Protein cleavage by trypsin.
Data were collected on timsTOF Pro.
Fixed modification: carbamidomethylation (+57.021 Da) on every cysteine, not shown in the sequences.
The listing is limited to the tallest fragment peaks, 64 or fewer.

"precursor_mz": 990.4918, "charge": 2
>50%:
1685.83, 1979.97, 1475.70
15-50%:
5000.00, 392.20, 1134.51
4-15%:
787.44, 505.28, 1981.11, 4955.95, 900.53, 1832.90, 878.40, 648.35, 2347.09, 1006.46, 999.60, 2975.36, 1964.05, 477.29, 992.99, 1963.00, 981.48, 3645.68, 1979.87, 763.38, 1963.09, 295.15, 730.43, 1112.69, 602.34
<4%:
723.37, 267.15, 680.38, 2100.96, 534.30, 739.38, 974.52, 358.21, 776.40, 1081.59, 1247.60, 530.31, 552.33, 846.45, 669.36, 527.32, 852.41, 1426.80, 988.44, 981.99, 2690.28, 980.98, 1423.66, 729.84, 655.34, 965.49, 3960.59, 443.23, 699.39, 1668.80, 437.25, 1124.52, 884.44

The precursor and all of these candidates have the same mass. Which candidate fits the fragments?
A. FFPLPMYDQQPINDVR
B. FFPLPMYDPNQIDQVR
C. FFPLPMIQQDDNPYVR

Candidate C, FFPLPMIQQDDNPYVR.

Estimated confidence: 99%
Fragment matches: [(267.15, "a2"), (295.15, "b2"), (358.21, "internal FPL"), (392.20, "b3"), (437.25, "y3"), (477.29, "a4"), (505.28, "b4"), (534.30, "y4"), (552.33, "internal PLPMI"), (602.34, "b5"), (648.35, "y5"), (680.38, "internal PLPMIQ"), (729.84, "y12-NH3++"), (763.38, "y6"), (846.45, "b7"), (878.40, "y7"), (974.52, "b8"), (981.48, "precursor-H2O++"), (988.44, "y8-H2O"), (1006.46, "y8"), (1134.51, "y9"), (1247.60, "y10"), (1475.70, "y12"), (1668.80, "y14-NH3"), (1685.83, "y14"), (1832.90, "y15"), (1979.97, "precursor")]
Likely co-fragmented peptide: LVDNLNAEIVLGTVQNIR (2+, m/z 991.06): b6 669.36, y7 787.44, y8 900.53, y9 999.60, b10 1081.59, y10 1112.69, y13 1426.80